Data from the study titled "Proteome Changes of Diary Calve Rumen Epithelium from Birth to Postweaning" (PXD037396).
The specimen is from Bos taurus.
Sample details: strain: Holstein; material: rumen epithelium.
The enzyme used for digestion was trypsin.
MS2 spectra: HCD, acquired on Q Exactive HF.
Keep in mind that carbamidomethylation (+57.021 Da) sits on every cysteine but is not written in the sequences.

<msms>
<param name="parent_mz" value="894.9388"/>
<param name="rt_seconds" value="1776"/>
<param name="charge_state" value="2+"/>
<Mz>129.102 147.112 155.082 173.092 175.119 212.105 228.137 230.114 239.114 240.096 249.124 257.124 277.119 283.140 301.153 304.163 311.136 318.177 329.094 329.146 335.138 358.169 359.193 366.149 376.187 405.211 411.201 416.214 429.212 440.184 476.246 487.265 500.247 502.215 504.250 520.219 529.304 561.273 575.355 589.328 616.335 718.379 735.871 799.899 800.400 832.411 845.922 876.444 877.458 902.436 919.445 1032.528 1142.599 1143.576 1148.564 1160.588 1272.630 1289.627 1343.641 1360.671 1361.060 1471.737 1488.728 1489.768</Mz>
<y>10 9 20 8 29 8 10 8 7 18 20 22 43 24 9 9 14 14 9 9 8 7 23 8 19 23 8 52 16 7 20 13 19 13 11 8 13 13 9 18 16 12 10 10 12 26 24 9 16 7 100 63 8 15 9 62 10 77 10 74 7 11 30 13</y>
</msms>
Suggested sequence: ATQQAEQLSNELATER [99%]
Mods: none; Formula: C72H121N23O30; Calculated monoisotopic mass: 1787.8650 Da; Matched intensity: 64%; Protein match: Myosin-11 (MYH11, A0A3Q1LWN6); Protein positions: 1769-1784; Precursor neutral mass: 1787.863 Da; Residues the ladder does not order: A1-T2
Interpreted peaks:
175.119	y1
304.163	y2
405.211	y3
476.246	y4
589.328	y5
718.379	y6
832.411	y7
919.445	y8
1032.528	y9
1160.588	y10
1289.627	y11
1360.671	y12
1488.728	y13
173.092	b2
301.153	b3
429.212	b4
500.247	b5
902.436	y8-NH3
1142.599	y10-H2O
1143.576	y10-NH3
1272.630	y11-NH3
1343.641	y12-NH3
735.871	y13-H2O^2
799.899	y14-H2O^2
800.400	y14-NH3^2
155.082	b2-H2O
283.140	b3-H2O
411.201	b4-H2O
212.105	int. TQ-H2O
230.114	int. TQ
257.124	int. QQ
311.136	int. QAE-H2O
329.146	int. QAE
358.169	int. TQQ